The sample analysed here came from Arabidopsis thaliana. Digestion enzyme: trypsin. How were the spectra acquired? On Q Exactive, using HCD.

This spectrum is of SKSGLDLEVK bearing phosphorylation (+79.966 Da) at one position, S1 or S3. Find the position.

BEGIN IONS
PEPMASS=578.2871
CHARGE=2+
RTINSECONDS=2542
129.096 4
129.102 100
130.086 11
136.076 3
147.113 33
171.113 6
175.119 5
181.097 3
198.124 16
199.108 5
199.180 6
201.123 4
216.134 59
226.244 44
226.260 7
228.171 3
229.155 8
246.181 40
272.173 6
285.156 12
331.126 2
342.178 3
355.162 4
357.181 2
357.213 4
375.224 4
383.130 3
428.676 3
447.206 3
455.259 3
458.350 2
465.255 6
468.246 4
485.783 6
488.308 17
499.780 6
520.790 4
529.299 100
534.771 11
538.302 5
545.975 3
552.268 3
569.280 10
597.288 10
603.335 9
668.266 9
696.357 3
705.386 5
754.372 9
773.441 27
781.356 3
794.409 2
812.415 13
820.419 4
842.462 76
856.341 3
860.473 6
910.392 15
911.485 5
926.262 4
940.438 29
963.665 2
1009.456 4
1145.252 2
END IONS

On the basis of b2 at 216.134, y9++ at 534.771 and y8 at 940.438, the site that fits is S3, not S1. It sits on S3: SKS(ph)GLDLEVK.

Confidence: high
What each peak is: 129.102 (y1-H2O), 529.299 (parent-H3PO4++), 842.462 (y8-H3PO4), 216.134 (b2), 246.181 (y2), 147.113 (y1), 940.438 (y8), 773.441 (y7), 488.308 (y4), 198.124 (b2-H2O), 910.392 (b8), 812.415 (b8-H3PO4), 285.156 (b3-H3PO4), 534.771 (y9++), 130.086 (y1-NH3), 569.280 (parent-H2O++), 603.335 (y5), 668.266 (b6), 229.155 (y2-NH3), 485.783 (y9-H3PO4++), 171.113 (int. GL), 911.485 (b9-H3PO4), 199.108 (b2-NH3), 375.224 (y3), 1009.456 (b9), 357.213 (y3-H2O), 383.130 (b3), 228.171 (y2-H2O), 781.356 (b7), 342.178 (b4-H3PO4), 455.259 (b5-H3PO4)